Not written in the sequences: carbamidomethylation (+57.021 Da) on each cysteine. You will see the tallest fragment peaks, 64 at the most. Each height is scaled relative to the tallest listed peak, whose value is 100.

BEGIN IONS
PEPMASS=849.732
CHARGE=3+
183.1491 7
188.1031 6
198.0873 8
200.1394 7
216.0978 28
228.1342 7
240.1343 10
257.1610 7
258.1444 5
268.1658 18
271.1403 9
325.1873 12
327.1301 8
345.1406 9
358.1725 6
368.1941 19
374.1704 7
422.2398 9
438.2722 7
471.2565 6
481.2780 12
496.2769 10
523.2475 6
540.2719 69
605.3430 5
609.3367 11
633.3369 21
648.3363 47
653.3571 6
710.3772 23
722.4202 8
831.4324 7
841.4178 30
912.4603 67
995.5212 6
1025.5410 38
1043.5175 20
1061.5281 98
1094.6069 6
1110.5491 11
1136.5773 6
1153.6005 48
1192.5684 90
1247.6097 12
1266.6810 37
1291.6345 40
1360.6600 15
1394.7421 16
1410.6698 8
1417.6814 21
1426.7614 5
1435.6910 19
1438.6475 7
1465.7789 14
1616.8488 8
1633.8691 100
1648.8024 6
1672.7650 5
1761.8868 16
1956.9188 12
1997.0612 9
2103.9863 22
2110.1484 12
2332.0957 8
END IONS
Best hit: NTEVFGNIDFYHDFSIPEFQK, 99%
Calculated mass: 2546.1754 Da
Matched intensity: 18%
Backbone bonds with an ion: 11 of 20
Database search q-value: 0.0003
Taxon: Saccharomyces cerevisiae
Residues the ladder does not order: N1-T2, G6-I8, D9-F10, F14-I16, P17-E18, F19-K21
Labelled peaks:
| m/z | ion |
|---|---|
| 188.1031 | a2 |
| 198.0873 | b2-H2O |
| 216.0978 | b2 |
| 257.1610 | y2-H2O |
| 258.1444 | y2-NH3 |
| 327.1301 | b3-H2O |
| 345.1406 | b3 |
| 422.2398 | y3 |
| 648.3363 | y5 |
| 831.4324 | y7-NH3 |
| 995.5212 | y8 |
| 1110.5491 | y9 |
| 1247.6097 | y10 |
| 1410.6698 | y11 |
| 1672.7650 | y13 |
| 1956.9188 | y16 |
| 2103.9863 | y17 |
| 2332.0957 | y19 |

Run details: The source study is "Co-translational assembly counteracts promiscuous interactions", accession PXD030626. The origin of the sample is Saccharomyces cerevisiae. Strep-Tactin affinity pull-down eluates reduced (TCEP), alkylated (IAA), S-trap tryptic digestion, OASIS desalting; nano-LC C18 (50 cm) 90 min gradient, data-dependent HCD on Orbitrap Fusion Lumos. Experimental condition: material: affinity pull-down eluate. Proteolysis was carried out with trypsin. Mass spectrometer used: Orbitrap Fusion Lumos. Fragment m/z values are singly charged equivalents where a charge could be assigned, and as recorded otherwise.